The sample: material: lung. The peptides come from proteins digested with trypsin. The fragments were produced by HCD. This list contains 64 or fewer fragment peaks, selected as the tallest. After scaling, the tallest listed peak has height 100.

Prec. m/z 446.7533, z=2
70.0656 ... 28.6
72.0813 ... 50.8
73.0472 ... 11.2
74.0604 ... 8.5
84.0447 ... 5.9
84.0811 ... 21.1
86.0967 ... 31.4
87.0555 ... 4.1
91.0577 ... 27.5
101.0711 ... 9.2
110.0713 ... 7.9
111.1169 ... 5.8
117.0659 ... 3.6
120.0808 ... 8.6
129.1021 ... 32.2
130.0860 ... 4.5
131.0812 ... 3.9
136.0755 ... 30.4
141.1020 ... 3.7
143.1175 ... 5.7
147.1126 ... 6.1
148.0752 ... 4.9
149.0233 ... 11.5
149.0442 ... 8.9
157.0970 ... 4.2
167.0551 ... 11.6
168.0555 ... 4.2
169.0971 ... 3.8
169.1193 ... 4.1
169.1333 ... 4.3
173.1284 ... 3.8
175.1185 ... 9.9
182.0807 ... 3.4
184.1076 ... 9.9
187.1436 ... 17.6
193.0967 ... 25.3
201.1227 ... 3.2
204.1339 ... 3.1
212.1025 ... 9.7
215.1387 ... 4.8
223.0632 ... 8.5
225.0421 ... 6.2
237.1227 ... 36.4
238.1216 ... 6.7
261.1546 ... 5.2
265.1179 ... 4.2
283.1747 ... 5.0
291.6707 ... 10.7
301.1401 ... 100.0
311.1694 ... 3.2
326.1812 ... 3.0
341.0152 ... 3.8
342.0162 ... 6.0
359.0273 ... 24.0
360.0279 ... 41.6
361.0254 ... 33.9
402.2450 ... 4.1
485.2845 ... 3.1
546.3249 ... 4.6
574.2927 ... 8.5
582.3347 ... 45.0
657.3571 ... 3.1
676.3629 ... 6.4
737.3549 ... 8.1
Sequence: [+57.0215]-GPVPAAPAR 65%; none of these 35%
Observed mass: 891.492 Da
Fragment ions: imm. V 72.08; y6 582.33; imm. P 70.07; y6^2+ 291.67; y1 175.12; a2 184.11; b2 212.10; a3 283.17; a1 87.06; b3 311.17; y5 485.28; y3-NH3 326.18